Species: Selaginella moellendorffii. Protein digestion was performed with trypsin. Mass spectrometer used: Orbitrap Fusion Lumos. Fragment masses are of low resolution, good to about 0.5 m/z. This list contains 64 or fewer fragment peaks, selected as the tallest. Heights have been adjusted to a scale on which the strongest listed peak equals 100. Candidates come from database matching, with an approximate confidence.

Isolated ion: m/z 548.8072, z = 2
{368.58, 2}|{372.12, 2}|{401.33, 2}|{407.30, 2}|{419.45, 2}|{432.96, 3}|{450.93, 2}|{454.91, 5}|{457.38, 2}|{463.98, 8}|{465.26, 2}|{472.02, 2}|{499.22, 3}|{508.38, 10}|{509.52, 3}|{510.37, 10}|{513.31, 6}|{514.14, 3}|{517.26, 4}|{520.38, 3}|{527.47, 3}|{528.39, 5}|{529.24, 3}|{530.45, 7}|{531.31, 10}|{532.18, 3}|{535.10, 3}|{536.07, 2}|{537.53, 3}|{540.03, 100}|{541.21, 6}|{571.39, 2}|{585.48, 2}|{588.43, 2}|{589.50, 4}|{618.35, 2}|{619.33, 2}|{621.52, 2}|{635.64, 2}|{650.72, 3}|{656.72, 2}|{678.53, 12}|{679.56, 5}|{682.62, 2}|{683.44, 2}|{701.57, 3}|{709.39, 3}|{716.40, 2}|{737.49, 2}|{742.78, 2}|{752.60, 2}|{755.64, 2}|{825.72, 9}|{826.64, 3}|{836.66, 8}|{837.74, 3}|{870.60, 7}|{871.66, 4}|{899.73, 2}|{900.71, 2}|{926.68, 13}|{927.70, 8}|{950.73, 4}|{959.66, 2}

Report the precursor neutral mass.
1095.600 Da, which is the difference m/z − 1.00728 multiplied by 2.

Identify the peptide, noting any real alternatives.
VATFGLTLM(ox)K
Conf.: 0.99

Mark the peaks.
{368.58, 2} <?>|{372.12, 2} <?>|{401.33, 2} <b4-H2O>|{407.30, 2} <y3>|{419.45, 2} <?>|{432.96, 3} <?>|{450.93, 2} <?>|{454.91, 5} <?>|{457.38, 2} <?>|{463.98, 8} <y8 2+>|{465.26, 2} <?>|{472.02, 2} <?>|{499.22, 3} <?>|{508.38, 10} <y4>|{509.52, 3} <y4 M+1>|{510.37, 10} <?>|{513.31, 6} <?>|{514.14, 3} <?>|{517.26, 4} <?>|{520.38, 3} <?>|{527.47, 3} <?>|{528.39, 5} <?>|{529.24, 3} <?>|{530.45, 7} <?>|{531.31, 10} <?>|{532.18, 3} <?>|{535.10, 3} <?>|{536.07, 2} <?>|{537.53, 3} <?>|{540.03, 100} <p-H2O 2+>|{541.21, 6} <?>|{571.39, 2} <?>|{585.48, 2} <?>|{588.43, 2} <?>|{589.50, 4} <b6>|{618.35, 2} <?>|{619.33, 2} <?>|{621.52, 2} <y5>|{635.64, 2} <?>|{650.72, 3} <?>|{656.72, 2} <?>|{678.53, 12} <y6>|{679.56, 5} <y6 M+1>|{682.62, 2} <?>|{683.44, 2} <?>|{701.57, 3} <?>|{709.39, 3} <?>|{716.40, 2} <?>|{737.49, 2} <?>|{742.78, 2} <?>|{752.60, 2} <?>|{755.64, 2} <?>|{825.72, 9} <y7>|{826.64, 3} <y7 M+1>|{836.66, 8} <?>|{837.74, 3} <?>|{870.60, 7} <?>|{871.66, 4} <?>|{899.73, 2} <?>|{900.71, 2} <?>|{926.68, 13} <y8>|{927.70, 8} <y8 M+1>|{950.73, 4} <b9>|{959.66, 2} <?>

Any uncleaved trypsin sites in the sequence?
None were missed.

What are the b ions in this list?
b6 and b9.

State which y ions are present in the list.
y3, y4, y5, y6, y7 and y8.

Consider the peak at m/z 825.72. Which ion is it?
The ion y7 accounts for m/z 825.72: the last 7 residues (FGLTLMK), charge 1+.